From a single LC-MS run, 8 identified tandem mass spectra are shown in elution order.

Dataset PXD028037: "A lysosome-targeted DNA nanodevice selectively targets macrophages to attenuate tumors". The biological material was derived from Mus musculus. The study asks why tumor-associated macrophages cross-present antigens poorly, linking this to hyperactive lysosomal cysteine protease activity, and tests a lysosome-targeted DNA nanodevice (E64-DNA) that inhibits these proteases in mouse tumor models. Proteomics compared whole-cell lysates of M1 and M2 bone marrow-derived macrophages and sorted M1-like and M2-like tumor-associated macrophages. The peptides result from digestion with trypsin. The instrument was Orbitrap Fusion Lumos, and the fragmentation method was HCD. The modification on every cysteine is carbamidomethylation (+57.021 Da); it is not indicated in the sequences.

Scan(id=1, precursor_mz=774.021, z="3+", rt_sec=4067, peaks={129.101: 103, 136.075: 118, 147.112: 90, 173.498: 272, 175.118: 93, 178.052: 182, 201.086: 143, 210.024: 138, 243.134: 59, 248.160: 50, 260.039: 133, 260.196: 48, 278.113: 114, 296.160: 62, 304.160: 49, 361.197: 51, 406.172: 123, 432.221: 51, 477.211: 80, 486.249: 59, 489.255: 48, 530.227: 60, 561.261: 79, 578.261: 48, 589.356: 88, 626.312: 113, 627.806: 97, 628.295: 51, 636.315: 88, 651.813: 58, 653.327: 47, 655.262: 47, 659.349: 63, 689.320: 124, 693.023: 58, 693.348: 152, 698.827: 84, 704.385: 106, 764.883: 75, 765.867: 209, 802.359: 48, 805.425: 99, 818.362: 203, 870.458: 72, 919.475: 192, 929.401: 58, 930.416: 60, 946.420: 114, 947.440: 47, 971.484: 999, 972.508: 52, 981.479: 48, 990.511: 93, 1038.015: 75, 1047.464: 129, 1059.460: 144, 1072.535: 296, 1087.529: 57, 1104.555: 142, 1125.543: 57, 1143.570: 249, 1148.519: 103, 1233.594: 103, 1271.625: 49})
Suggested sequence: YIQHMEQELTTQEQEQER
Assignment confidence: 0.99
Other possibilities: none in contention
PTMs: none; Monoisotopic mass: 2319.0437 Da; Matched intensity: 21%; Protein's organism: Mus musculus
Matched peaks:
y6	818.36
b8	1059.46
y8	1047.46
y5	689.32
imm Y	136.08
y7	946.42
y9	1148.52
y1	175.12
y4	561.26
b7	930.42
b8++	530.23
y7-NH3	929.40
y3	432.22
b10-H2O++	628.30
y2	304.16
b9-NH3++	578.26
b6	802.36
Likely interfering peptide: YNQATPTFHQWR (2+, m/z 774.87): b2 278.11, y2 361.20, b3 406.17, b4 477.21, y3 489.26, y4 626.31, y7 971.48, y8 1072.54, y9 1143.57, y10 1271.63

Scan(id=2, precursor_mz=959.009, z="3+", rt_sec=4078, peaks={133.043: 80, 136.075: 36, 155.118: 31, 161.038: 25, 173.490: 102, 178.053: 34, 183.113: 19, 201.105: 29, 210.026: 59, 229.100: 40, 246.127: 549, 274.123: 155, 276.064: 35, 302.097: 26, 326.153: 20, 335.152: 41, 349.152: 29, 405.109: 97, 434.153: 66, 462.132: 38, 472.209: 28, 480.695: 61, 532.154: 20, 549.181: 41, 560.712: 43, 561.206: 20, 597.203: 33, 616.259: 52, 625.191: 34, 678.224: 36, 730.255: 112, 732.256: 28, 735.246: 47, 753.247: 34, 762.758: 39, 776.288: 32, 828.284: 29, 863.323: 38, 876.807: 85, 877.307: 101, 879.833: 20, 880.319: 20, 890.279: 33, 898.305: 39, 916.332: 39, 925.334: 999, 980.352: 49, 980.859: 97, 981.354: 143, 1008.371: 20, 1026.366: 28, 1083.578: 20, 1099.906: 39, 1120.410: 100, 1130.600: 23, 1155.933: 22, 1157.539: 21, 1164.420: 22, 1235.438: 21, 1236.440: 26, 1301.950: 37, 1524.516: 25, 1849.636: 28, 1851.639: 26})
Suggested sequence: CICDEGYQPPMCEDCPSCGSHCR
Assignment confidence: 0.99
Other possibilities: none in contention
PTMs: only the fixed ones; Monoisotopic mass: 2874.0053 Da; Matched intensity: 83%; Protein's organism: Mus musculus
Matched peaks:
y15++	925.33
a2	246.13
b2	274.12
y16-NH3++ isotope	981.35
int. PPMCED	730.26
y14++ isotope	877.31
y9	1120.41
y16-NH3++	980.86
int. CDE	405.11
y14++	876.81
a1	133.04
b3	434.15
y8++	480.70
y5	616.26
y16-H2O++	980.35
b6	735.25
y9++	560.71
b4	549.18
y2	335.15
int. PM	229.10
y12++	762.76
y15-H2O++	916.33
b7	898.31
y7	863.32
int. CDEG	462.13
b5	678.22
imm Y	136.08
int. CD	276.06
y6	776.29
y13++	828.28
int. GYQ	349.15
int. PM-CO	201.11
y15	1849.64
b8	1026.37
y3	472.21
y10 isotope	1236.44
int. DEG	302.10
y12	1524.52
y10	1235.44
int. PPM	326.15

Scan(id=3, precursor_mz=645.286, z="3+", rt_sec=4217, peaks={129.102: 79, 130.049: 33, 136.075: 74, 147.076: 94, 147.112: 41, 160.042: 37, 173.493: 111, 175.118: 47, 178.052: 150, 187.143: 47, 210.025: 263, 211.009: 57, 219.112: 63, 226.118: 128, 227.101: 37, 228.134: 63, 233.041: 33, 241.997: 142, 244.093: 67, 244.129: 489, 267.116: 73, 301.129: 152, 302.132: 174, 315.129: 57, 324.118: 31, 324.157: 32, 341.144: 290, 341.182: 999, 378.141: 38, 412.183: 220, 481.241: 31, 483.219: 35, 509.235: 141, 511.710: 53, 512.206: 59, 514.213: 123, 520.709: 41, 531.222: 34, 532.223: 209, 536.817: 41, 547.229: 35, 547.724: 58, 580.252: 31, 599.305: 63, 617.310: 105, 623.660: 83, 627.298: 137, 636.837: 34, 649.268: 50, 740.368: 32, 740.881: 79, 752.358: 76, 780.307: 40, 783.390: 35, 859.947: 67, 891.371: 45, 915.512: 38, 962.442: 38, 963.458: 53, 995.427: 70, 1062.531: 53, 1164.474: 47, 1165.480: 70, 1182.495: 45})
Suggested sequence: QYKDMMNEAAPQDAPPQ
Assignment confidence: 0.90
Other possibilities: none in contention
PTMs: none; Monoisotopic mass: 1932.8346 Da; Matched intensity: 51%
Matched peaks:
y3	341.18
y2	244.13
int. PQD	341.14
int. APQD	412.18
y5-H2O	509.24
y2-H2O	226.12
y1	147.08
y7	752.36
imm Y	136.08
b10-NH3	1165.48
b8-NH3++	512.21
b9-NH3++	547.72
int. NEA	315.13
b8-H2O++	511.71
b5-NH3	649.27
b10-H2O	1164.47
b10	1182.50
b8++	520.71
b6-NH3	780.31
y2-NH3	227.10
b9-H2O++	547.23
y1-NH3	130.05
y3-NH3	324.16

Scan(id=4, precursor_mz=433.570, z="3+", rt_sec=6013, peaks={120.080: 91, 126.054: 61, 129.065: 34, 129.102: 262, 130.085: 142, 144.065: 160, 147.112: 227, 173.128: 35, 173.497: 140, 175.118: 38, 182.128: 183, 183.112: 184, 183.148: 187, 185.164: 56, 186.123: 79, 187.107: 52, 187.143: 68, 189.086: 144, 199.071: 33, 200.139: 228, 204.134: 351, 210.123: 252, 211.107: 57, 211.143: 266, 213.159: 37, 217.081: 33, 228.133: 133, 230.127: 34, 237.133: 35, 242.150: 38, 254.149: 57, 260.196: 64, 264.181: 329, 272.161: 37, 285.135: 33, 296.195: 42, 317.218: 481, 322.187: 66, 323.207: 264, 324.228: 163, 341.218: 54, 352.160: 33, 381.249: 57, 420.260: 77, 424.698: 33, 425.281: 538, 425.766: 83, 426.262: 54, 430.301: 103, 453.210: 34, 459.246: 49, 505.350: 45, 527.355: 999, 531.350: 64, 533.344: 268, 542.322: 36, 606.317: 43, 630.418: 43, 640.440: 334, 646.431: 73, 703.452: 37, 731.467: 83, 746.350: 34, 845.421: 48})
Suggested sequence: DTDVHTVASLLK
Assignment confidence: 0.90
Other possibilities: none in contention
PTMs: none; Monoisotopic mass: 1297.6878 Da; Matched intensity: 14%; Protein's organism: Mus musculus
Matched peaks:
y1-H2O	129.10
y1	147.11
a2	189.09
y1-NH3	130.09
y7	731.47
y3++	187.14
y5	531.35
y2	260.20
y6	630.42
b2	217.08
b2-H2O	199.07

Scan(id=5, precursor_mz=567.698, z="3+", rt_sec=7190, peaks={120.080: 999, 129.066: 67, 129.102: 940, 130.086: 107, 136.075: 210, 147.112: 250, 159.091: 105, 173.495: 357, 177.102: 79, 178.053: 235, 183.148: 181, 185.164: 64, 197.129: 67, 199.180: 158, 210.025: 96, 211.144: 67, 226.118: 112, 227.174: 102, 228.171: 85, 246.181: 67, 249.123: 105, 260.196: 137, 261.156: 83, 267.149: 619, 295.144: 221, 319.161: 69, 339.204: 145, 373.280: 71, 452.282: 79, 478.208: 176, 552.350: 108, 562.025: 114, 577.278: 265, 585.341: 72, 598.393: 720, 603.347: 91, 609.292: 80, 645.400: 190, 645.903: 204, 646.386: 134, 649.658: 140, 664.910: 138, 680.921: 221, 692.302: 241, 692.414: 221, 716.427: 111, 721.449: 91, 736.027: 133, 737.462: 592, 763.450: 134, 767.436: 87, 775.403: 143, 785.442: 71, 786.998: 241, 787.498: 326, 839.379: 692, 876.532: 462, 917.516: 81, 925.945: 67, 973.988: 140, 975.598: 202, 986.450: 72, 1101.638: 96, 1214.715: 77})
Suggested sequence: KVIAPLRLPDPQILK
Assignment confidence: 0.99
Other possibilities: none in contention
PTMs: none; Monoisotopic mass: 1700.0713 Da; Matched intensity: 39%; Protein's organism: Mus musculus
Matched peaks:
y1-H2O	129.10
y5	598.39
y13++	737.46
y14++ isotope	787.50
y1	147.11
y14++	787.00
y12++	680.92
int. PLRLPD	692.41
y11++ isotope	645.90
y11++	645.40
int. PQI	339.20
b12++	664.91
y2	260.20
precursor-NH3+++	562.03
b10++	552.35
y1-NH3	130.09
b13++	721.45
b2	228.17
y3	373.28
b2-NH3	211.14

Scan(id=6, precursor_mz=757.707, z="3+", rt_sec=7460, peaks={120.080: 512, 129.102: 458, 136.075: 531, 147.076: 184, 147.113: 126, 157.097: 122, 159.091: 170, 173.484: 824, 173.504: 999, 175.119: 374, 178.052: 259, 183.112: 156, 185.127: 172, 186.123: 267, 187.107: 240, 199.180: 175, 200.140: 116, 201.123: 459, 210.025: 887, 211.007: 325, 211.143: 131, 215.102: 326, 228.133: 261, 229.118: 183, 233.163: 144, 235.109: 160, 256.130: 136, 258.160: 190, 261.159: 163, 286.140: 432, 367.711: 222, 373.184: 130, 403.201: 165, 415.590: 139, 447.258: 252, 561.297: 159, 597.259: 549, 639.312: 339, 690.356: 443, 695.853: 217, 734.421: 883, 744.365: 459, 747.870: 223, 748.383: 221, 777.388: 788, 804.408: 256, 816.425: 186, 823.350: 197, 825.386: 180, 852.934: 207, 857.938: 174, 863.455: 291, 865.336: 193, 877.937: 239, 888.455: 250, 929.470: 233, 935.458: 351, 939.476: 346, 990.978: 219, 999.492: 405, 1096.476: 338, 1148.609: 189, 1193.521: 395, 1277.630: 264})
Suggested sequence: SSVQDFICVSYLKPEQQSR
Assignment confidence: 0.90
Other possibilities: none in contention
PTMs: only the fixed ones; Monoisotopic mass: 2270.1001 Da; Matched intensity: 26%; Protein's organism: Mus musculus
Matched peaks:
b7	777.39
imm Y	136.08
imm F	120.08
y6	744.37
y16++	999.49
y1	175.12
y15++	935.46
y13++	804.41
y14++	877.94
y12++	747.87
y16-NH3++	990.98
y9	1148.61
a2	147.08
b3-H2O	256.13
y3-NH3	373.18

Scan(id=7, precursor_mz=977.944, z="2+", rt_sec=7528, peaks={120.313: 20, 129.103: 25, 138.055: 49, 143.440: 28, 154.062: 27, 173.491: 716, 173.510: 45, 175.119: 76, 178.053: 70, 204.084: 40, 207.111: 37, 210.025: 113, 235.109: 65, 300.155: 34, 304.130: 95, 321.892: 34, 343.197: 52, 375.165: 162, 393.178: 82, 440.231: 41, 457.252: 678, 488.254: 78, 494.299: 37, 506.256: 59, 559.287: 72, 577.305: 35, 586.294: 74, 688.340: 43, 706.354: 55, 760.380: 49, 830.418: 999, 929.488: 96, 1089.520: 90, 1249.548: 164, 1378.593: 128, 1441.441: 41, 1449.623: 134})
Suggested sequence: SFSALAECCVPFEPGQR
Assignment confidence: 0.99
Other possibilities: none in contention
PTMs: only the fixed ones; Monoisotopic mass: 1953.8713 Da; Matched intensity: 70%; Protein's organism: Mus musculus
Matched peaks:
y7	830.42
y4	457.25
y10	1249.55
b4-H2O	375.17
y12	1449.62
y11	1378.59
y8	929.49
b3-H2O	304.13
y9	1089.52
b4	393.18
b5-H2O	488.25
y1	175.12
y5	586.29
b6-H2O	559.29
b2	235.11
b5	506.26
int. SALA	343.20
b7-H2O	688.34
y4-NH3	440.23
a2	207.11
b6	577.31

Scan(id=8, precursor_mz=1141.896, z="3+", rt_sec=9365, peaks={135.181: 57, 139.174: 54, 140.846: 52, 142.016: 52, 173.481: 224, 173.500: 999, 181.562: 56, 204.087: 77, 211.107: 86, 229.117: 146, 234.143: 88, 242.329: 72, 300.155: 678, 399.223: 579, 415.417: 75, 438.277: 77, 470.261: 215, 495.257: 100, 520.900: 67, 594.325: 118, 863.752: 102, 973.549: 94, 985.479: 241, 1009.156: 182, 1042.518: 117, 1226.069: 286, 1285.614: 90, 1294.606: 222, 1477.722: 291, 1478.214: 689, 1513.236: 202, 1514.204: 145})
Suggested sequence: (+42.01)-SVAVAPVAVHPDSMLSEAEEPREVATDVFNSK
Assignment confidence: 0.90
Other possibilities: none in contention
PTMs: acetylation on the N-terminus; Monoisotopic mass: 3422.6664 Da; Matched intensity: 59%; Protein's organism: Mus musculus
Matched peaks:
y27++ isotope	1478.21
b3	300.16
b4	399.22
y27++	1477.72
y22++	1226.07
y23++	1294.61
b5	470.26
y28++	1513.24
b2	229.12
y5	594.33
y4	495.26
b10	973.55
y23-H2O++	1285.61
y2	234.14
b2-H2O	211.11